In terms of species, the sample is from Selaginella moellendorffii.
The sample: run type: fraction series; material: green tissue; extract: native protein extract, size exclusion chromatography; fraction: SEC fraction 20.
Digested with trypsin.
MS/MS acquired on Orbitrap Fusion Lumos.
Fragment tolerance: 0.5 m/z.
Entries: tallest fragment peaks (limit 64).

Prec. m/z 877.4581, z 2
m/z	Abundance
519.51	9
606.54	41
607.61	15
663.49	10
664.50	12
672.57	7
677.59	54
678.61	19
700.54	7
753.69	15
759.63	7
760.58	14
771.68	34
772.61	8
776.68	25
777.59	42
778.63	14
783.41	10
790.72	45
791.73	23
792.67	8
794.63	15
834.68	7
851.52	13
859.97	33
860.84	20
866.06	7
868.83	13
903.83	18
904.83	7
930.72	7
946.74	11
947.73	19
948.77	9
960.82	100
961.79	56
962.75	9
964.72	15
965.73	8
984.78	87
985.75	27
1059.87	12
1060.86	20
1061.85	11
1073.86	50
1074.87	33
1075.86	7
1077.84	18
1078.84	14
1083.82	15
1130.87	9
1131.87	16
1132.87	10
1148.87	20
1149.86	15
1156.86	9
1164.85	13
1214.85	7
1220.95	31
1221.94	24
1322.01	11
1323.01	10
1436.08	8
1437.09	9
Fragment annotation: {"519.51": "y5", "606.54": "y6", "607.61": "y6 isotope", "663.49": "b6-H2O", "664.50": "b6-NH3", "677.59": "y7", "678.61": "y7 isotope", "776.68": "b7-H2O", "777.59": "b7-NH3", "778.63": "b7-NH3 isotope", "790.72": "y8", "791.73": "y8 isotope", "794.63": "b7", "834.68": "b8-NH3", "851.52": "b8", "868.83": "parent-H2O^2+", "903.83": "y9", "904.83": "y9 isotope", "946.74": "b9-H2O", "947.73": "b9-NH3", "948.77": "b9-NH3 isotope", "960.82": "y10", "961.79": "y10 isotope", "964.72": "b9", "965.73": "b9 isotope", "1059.87": "b10-H2O", "1060.86": "b10-NH3", "1061.85": "b10-NH3 isotope", "1073.86": "y11", "1074.87": "y11 isotope", "1077.84": "b10", "1078.84": "b10 isotope", "1130.87": "b11-H2O", "1131.87": "b11-NH3", "1132.87": "b11-NH3 isotope", "1148.87": "b11", "1149.86": "b11 isotope", "1220.95": "y12", "1221.94": "y12 isotope", "1322.01": "y13", "1323.01": "y13 isotope", "1436.08": "y14", "1437.09": "y14 isotope"}
What it could be:
- GNFNTFLGLLASTGVDK | 99%
Modifications: none
Theoretical neutral mass: 1752.9046 Da
Mass error: -1.7 ppm
Explained intensity: 72%
Bond coverage: 10 of 16
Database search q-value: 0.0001